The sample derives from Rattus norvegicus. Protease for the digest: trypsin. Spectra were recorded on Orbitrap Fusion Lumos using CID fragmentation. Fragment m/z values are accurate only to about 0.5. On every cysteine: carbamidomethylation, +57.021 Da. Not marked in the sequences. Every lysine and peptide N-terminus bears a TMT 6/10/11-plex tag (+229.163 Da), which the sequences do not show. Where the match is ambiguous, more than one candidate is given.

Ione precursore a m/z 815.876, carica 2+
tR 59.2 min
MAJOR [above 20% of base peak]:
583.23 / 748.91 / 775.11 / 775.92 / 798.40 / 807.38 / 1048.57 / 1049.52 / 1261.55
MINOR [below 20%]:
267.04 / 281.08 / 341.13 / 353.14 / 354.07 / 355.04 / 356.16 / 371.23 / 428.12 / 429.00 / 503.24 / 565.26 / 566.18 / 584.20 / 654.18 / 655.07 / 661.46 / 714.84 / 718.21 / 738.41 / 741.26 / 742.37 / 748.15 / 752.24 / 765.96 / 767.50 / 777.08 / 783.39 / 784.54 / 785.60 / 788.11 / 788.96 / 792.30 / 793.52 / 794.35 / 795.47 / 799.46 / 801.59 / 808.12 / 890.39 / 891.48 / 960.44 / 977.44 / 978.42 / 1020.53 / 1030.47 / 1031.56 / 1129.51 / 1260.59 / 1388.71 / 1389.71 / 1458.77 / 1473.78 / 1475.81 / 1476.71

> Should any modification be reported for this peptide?
No.

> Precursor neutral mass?
The expression (m/z − 1.00728) × 2 evaluates to 1629.737 Da.

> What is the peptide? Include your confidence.
GSEGTGTASAPDQSH [0.99]

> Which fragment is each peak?
583.23 -> y_5 | 654.18 -> y_6 | 741.26 -> y_7 | 503.24 -> b_3 | 718.21 -> b_6 | 890.39 -> b_8 | 977.44 -> b_9 | 1048.57 -> b_10 | 1260.59 -> b_12 | 1388.71 -> b_13 | 353.14 -> y_3-H2O | 354.07 -> y_3-NH3 | 565.26 -> y_5-H2O | 794.35 -> y_8-H2O | 960.44 -> b_9-NH3 | 1030.47 -> b_10-H2O | 1458.77 -> b_14-NH3 | 1020.53 -> a_10 | 742.37 -> y_7 isotope | 795.47 -> y_8-H2O isotope | 891.48 -> b_8 isotope